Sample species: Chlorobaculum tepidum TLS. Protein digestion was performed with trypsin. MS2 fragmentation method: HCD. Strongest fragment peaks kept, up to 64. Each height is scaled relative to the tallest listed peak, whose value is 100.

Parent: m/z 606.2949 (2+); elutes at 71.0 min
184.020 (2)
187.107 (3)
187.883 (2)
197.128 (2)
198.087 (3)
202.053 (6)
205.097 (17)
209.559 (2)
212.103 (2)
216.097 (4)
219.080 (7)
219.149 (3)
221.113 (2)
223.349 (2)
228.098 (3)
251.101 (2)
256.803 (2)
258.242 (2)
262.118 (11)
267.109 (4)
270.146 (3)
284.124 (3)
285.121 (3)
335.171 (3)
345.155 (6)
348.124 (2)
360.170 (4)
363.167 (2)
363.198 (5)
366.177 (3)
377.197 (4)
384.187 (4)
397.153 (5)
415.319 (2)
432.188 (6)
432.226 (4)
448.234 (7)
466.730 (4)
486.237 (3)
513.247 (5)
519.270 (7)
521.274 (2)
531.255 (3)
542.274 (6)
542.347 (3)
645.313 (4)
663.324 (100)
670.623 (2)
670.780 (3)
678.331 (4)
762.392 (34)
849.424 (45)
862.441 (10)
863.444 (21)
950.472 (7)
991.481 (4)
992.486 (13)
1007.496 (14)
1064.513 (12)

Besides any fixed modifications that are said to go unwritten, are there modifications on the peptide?
No modification to report.

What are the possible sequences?
FGGTSVGSAAAMR
Estimated confidence: 0.99
Alternative assignments: -

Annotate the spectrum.
377.197 -> y3, 448.234 -> y4, 519.270 -> y5, 663.324 -> y7, 762.392 -> y8, 849.424 -> y9, 950.472 -> y10, 1007.496 -> y11, 1064.513 -> y12, 205.097 -> b2, 262.118 -> b3, 363.167 -> b4, 360.170 -> y3-NH3, 645.313 -> y7-H2O, 466.730 -> y10-H2O^2+, 345.155 -> b4-H2O, 432.188 -> b5-H2O, 531.255 -> b6-H2O, 335.171 -> a4, 187.107 -> int(SV), 198.087 -> int(GGT-H2O), 216.097 -> int(GGT)